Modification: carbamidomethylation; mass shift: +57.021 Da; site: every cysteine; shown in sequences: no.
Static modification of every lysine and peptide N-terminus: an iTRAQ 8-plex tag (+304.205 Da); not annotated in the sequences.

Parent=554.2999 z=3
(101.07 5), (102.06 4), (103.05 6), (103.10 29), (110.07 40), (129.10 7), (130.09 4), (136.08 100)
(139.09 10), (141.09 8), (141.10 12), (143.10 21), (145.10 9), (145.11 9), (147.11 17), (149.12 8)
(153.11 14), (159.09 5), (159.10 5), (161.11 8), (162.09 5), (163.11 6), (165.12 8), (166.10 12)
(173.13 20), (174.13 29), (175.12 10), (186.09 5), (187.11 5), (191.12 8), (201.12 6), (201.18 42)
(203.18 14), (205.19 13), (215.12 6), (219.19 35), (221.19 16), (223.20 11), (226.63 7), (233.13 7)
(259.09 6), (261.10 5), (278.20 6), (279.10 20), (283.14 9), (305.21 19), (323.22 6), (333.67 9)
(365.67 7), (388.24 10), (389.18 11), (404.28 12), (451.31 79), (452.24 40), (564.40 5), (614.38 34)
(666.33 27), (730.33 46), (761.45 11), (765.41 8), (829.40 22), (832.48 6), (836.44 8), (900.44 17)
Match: M(ox)YDVAFYK
Certainty: confident
Mods: oxidation on M1
Monoisotopic mass: 1659.8792 Da
Precursor mass error: -0.8 ppm
Explained intensity: 41%
Cleavages seen: 6 of 7
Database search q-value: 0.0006
Protein: Glutathione S-transferase (A7XZW3)
Position in protein: 113-120
Assigned peaks: 136.08 = imm. Y | 305.21 = whole tag | 451.31 = y(1) | 452.24 = b(1) | 614.38 = y(2) | 666.33 = b(3)-CH4SO | 730.33 = b(3) | 761.45 = y(3) | 765.41 = b(4)-CH4SO | 829.40 = b(4) | 832.48 = y(4) | 836.44 = b(5)-CH4SO | 900.44 = b(5)

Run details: The sample was digested using trypsin. MS instrument: Q Exactive.